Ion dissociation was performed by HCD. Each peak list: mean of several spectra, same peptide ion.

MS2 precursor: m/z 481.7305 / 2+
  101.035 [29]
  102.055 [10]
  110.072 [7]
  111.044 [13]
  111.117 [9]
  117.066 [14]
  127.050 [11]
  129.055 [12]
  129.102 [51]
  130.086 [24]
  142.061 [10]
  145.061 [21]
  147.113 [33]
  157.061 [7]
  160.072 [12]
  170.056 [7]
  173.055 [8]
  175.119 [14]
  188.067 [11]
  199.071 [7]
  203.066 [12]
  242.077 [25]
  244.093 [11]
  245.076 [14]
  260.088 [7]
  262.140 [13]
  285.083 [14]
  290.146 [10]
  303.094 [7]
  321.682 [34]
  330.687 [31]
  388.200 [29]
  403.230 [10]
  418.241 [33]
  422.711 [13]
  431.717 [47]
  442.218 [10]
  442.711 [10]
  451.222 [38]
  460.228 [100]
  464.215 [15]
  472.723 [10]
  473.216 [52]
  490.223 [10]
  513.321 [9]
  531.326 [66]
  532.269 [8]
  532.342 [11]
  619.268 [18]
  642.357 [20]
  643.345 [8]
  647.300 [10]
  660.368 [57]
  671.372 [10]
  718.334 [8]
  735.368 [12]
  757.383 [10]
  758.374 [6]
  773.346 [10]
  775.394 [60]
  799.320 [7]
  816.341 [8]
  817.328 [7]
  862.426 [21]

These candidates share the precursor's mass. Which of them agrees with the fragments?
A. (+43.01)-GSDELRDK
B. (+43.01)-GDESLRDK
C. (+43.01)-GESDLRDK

A fits best.

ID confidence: 99%
Peak identities: 101.04 is b1 | 102.06 is imm(E) | 129.10 is y1-H2O | 130.09 is y1-NH3 | 147.11 is y1 | 160.07 is a2 | 170.06 is b2-H2O | 188.07 is b2 | 203.07 is SD internal | 245.08 is DE internal | 262.14 is y2 | 285.08 is b3-H2O | 303.09 is b3 | 321.68 is y5-H2O++ | 330.69 is y5++ | 388.20 is y6++ | 418.24 is y3 | 422.71 is y7-H2O++ | 431.72 is y7++ | 472.72 is p-H2O++ | 473.22 is p-NH3++ | 513.32 is y4-H2O | 531.33 is y4 | 642.36 is y5-H2O | 643.35 is y5-NH3 | 660.37 is y5 | 757.38 is y6-H2O | 758.37 is y6-NH3 | 775.39 is y6 | 799.32 is b7-NH3 | 816.34 is b7 | 862.43 is y7